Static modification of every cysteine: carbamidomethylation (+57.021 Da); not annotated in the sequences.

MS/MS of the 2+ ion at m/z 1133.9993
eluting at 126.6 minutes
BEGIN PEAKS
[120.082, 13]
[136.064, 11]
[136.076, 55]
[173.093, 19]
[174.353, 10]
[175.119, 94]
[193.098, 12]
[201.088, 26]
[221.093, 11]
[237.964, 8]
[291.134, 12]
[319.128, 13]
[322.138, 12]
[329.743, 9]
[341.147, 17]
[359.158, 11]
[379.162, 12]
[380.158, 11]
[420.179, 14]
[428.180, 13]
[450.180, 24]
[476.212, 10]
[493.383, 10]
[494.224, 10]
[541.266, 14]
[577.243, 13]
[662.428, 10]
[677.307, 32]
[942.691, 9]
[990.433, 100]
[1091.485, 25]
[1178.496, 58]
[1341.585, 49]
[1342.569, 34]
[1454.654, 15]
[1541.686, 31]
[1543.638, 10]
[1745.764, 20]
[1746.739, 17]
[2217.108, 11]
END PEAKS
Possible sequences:
1. AETGYGFSLYSTPSENLCDR (almost certain, 99%)
PTMs: only the fixed ones
Formula: C97H143N25O36S
Precursor error: -0.3 ppm
Explained intensity: 75%
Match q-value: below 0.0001
Source protein: Anaerobic ribonucleoside-triphosphate reductase (nrdD, B4F2L8)
Location: 533-552
Measured neutral mass: 2265.984 Da
Ions assigned:
BEGIN PEAKS
[120.082, 13] [Imm-F]
[136.064, 11] [?]
[136.076, 55] [Imm-Y]
[173.093, 19] [a2]
[174.353, 10] [?]
[175.119, 94] [y1]
[193.098, 12] [internal GY-28]
[201.088, 26] [b2]
[221.093, 11] [internal GY]
[237.964, 8] [?]
[291.134, 12] [?]
[319.128, 13] [?]
[322.138, 12] [internal TGY]
[329.743, 9] [?]
[341.147, 17] [b4-18]
[359.158, 11] [b4]
[379.162, 12] [internal TGYG]
[380.158, 11] [?]
[420.179, 14] [?]
[428.180, 13] [internal PSEN]
[450.180, 24] [y3]
[476.212, 10] [?]
[493.383, 10] [?]
[494.224, 10] [?]
[541.266, 14] [internal PSENL]
[577.243, 13] [?]
[662.428, 10] [?]
[677.307, 32] [y5]
[942.691, 9] [?]
[990.433, 100] [y8]
[1091.485, 25] [y9]
[1178.496, 58] [y10]
[1341.585, 49] [y11]
[1342.569, 34] [?]
[1454.654, 15] [y12]
[1541.686, 31] [y13]
[1543.638, 10] [?]
[1745.764, 20] [y15]
[1746.739, 17] [?]
[2217.108, 11] [?]
END PEAKS

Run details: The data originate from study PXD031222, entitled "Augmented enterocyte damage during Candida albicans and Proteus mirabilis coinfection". Species listed for the study: Candida albicans and Proteus mirabilis HI4320. Sample details: strain: HI4320; medium: KBM cell culture medium; treatment: none (unconditioned medium); time: 5 h. Proteolytic enzyme: trypsin. The experiment used Q Exactive HF as its mass spectrometer.